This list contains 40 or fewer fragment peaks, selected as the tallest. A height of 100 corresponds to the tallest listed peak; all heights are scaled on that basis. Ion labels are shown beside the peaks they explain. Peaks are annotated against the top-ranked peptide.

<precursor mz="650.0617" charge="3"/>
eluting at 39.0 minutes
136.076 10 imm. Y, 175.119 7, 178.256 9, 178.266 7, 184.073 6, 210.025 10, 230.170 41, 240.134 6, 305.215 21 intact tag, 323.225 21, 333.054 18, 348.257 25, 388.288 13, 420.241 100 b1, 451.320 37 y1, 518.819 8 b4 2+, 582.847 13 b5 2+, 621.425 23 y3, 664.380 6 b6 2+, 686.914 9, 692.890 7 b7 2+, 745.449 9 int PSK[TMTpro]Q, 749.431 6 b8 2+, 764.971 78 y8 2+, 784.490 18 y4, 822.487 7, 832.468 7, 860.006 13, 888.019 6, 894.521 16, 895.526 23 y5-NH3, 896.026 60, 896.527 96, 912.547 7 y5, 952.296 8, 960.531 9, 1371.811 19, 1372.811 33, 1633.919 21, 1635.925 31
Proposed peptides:
1. [TMTpro]-DPSK[TMTpro]QYGLK[TMTpro] (99%)
Chemical formula: C70[13C]21H149N15[15N]6O24; Calculated mass: 1947.1611 Da; Precursor mass error: +1.1 ppm; Bond coverage: 6 of 8; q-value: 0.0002; Protein match: Proliferation-associated protein 2G4 (Pa2g4, P50580); Residues: 250-258; Species: Mus musculus

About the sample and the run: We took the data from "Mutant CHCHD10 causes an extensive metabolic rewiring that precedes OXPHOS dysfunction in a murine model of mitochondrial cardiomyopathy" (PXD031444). Sample organism: Mus musculus. Sample conditions: material: heart. Digestion: trypsin. Which instrument and fragmentation? Orbitrap Fusion Lumos and HCD.